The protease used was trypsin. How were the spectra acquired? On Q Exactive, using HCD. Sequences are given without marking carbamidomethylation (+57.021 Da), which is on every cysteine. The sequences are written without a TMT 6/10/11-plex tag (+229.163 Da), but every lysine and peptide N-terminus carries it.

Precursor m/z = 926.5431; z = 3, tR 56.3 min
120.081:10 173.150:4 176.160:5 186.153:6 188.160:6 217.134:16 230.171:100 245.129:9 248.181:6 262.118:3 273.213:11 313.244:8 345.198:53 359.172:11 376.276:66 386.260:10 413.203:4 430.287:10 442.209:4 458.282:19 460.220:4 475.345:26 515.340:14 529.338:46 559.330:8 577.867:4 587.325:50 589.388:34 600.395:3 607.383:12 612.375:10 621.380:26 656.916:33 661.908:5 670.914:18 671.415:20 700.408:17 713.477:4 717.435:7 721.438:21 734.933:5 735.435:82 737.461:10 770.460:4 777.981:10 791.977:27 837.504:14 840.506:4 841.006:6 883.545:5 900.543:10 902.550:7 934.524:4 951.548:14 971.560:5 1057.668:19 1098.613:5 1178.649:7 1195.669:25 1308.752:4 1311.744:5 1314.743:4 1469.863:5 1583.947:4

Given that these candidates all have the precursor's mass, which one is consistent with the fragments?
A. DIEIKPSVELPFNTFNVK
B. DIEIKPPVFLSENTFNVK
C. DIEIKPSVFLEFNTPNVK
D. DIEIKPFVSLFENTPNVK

The answer is A. Totals of matched b and y ions: 21 for A, 12 for B, 12 for C and 10 for D.

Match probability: 0.99
Peak labels:
immonium F 120.081
internal PF-CO 217.134
intact tag 230.171
internal PF 245.129
internal FN 262.118
b1 345.198
internal PFN 359.172
y1 376.276
internal PSVE 413.203
a2 430.287
b2 458.282
internal PFNT 460.220
y2 475.345
b5++ 529.338
a3 559.330
b6++ 577.867
b3 587.325
y3 589.388
internal EIK 600.395
b7-H2O++ 612.375
b7++ 621.380
b8-H2O++ 661.908
b8++ 670.914
b8++ iso1 671.415
b4 700.408
internal IEIK 713.477
b9++ 735.435
b10++ 791.977
y5 837.504
b11++ 840.506
b11++ iso1 841.006
y6-NH3 934.524
y6 951.548
b5 1057.668
y7 1098.613
y8-NH3 1178.649
y8 1195.669
y9 1308.752
b9 1469.863